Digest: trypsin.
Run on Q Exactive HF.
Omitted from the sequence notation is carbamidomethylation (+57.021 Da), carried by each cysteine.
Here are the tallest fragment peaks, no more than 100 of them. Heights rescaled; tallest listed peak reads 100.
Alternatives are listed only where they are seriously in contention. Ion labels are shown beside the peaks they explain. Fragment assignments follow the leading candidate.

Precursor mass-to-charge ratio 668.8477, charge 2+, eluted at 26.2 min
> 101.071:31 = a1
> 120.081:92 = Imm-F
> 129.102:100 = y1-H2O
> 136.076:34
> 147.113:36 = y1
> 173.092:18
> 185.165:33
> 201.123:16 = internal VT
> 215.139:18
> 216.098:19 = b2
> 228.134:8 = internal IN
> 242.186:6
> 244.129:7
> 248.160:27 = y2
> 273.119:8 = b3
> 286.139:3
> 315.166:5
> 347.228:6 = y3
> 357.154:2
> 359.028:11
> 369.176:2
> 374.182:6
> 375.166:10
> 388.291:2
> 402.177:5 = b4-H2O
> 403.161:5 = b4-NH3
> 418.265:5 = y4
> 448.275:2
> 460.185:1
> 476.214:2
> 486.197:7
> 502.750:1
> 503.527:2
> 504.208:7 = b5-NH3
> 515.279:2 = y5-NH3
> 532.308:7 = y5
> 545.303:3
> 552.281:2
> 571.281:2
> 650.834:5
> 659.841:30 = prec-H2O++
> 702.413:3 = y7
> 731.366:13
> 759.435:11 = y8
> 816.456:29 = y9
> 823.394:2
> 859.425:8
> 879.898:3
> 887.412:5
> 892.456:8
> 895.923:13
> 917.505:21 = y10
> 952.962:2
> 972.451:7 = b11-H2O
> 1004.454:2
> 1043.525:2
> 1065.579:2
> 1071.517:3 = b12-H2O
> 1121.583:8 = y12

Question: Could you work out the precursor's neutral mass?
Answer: The expression (m/z − 1.00728) × 2 evaluates to 1335.681 Da.

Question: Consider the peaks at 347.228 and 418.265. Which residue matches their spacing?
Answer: A gap of 71.037 fits alanine (A), residue mass 71.037.

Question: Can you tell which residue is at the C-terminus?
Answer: K (lysine).

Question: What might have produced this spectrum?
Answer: QSGFTGGGINAVTK
Confidence: 0.99